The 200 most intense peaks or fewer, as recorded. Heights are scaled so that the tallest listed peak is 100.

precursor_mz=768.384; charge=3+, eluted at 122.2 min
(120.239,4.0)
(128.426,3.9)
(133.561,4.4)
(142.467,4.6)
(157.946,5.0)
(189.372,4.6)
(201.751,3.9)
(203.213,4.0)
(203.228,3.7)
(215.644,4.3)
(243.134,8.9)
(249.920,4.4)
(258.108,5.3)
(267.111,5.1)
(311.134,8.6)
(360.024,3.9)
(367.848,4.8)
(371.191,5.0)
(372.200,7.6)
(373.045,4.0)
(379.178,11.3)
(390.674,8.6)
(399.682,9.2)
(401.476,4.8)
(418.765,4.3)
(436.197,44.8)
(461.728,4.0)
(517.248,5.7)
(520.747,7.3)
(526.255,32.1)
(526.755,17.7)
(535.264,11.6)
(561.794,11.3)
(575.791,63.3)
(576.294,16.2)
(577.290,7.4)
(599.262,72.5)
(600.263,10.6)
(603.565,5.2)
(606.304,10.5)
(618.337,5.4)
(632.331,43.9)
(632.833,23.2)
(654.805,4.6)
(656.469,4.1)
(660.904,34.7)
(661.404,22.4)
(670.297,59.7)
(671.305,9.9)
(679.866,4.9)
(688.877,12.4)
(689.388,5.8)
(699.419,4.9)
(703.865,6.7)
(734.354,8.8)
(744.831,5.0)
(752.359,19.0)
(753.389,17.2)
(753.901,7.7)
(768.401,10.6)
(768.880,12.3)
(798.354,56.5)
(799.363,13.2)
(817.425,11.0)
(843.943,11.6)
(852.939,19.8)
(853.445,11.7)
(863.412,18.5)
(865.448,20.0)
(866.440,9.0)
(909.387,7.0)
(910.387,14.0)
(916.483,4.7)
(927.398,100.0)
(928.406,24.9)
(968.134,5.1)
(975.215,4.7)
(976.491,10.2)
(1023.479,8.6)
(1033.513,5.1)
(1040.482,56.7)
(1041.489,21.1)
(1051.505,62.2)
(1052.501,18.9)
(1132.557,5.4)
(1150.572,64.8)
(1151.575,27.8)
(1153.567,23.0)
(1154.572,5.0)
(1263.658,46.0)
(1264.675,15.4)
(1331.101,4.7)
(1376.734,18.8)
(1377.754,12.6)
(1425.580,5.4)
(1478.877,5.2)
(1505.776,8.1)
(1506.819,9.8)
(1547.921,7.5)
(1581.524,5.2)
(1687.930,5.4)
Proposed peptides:
1. EHGK(succ)TVIGEVLLEQAYGGM(ox)R (almost certain)
Mods: succinylation on K4 and oxidation on M19
Theoretical neutral mass: 2302.1263 Da
Bonds covered: 13 of 19
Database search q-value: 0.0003
From protein: Citrate synthase, mitochondrial (CIT1, P00890)
Residues: 66-85
Protein's organism: Saccharomyces cerevisiae
Neutral mass: 2302.130 Da
Stretches of unproven order: E1-H2, G3-V6, G18-R20
Ions assigned:
y3 379.178
y4 436.197
y5 599.262
y6 670.297
y7 798.354
y7++ 399.682
y8 927.398
y9 1040.482
y9++ 520.747
y10 1153.567
b2 267.111
b6 752.359
b7 865.448
b8++ 461.728
b9 1051.505
b9++ 526.255
b10 1150.572
b10++ 575.791
b11 1263.658
b11++ 632.331
b12 1376.734
b12++ 688.877
b13 1505.776
b13++ 753.389
b14++ 817.425
b15++ 852.939
y4-CH4SO 372.200
y5-CH4SO 535.264
y6-CH4SO 606.304
y8-H2O 909.387
y9-CH4SO 976.491
b6-H2O 734.354
b9-H2O++ 517.248
b10-H2O 1132.557
b12-H2O++ 679.866
b15-H2O++ 843.943
int LE 243.134
int EQ 258.108
int LEQ 371.191
b9++ M+1 526.755
b10++ M+1 576.294
y5 M+1 600.263
b11++ M+1 632.833
y6 M+1 671.305
y7 M+1 799.363
b15++ M+1 853.445
y8 M+1 928.406
y9 M+1 1041.489
b9 M+1 1052.501
b10 M+1 1151.575
y10 M+1 1154.572

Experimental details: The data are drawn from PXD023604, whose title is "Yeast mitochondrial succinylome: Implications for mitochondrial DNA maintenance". In terms of species, the sample is from Saccharomyces cerevisiae. Recorded for this sample: material: mitochondria (mitoplasts); genotype: wild type; extract: anti-succinyllysine enrichment. The protein sample was treated with trypsin for digestion. Data were collected with HCD fragmentation on LTQ Orbitrap Elite.